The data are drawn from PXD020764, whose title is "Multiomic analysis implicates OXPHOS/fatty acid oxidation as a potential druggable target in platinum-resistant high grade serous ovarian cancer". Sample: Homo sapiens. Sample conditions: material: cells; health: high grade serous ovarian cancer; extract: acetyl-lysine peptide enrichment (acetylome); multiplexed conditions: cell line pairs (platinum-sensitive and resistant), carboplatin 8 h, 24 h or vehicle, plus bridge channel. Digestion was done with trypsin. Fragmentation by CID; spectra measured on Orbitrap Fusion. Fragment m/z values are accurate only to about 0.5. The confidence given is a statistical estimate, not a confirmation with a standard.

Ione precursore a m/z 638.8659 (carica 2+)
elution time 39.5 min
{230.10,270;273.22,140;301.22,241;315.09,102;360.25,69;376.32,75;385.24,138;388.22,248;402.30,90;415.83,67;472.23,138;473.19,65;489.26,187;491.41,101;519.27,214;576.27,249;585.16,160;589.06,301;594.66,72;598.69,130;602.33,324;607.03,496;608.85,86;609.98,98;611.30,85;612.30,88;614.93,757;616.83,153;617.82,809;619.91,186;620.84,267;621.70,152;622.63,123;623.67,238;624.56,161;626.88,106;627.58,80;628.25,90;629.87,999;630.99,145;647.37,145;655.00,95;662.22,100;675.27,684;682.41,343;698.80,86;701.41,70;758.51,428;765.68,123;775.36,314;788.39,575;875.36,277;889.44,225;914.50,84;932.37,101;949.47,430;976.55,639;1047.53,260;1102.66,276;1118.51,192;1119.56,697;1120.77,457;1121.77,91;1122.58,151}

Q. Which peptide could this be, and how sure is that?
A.
* [TMT6plex]-ASMGVLSGK[Acetyl]R - confident

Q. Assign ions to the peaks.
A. 402.30 -> y3, 489.26 -> y4, 602.33 -> y5, 701.41 -> y6, 758.51 -> y7, 889.44 -> y8, 976.55 -> y9, 301.22 -> b1, 388.22 -> b2, 519.27 -> b3, 576.27 -> b4, 675.27 -> b5, 788.39 -> b6, 875.36 -> b7, 932.37 -> b8, 1102.66 -> b9, 385.24 -> y3-NH3, 472.23 -> y4-NH3, 914.50 -> b8-H2O, 273.22 -> a1, 360.25 -> a2, 491.41 -> a3, 647.37 -> a5, 629.87 -> parent-H2O++

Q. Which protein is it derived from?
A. TP53-binding protein 1 (TP53BP1, Q12888), residues 1659 to 1668.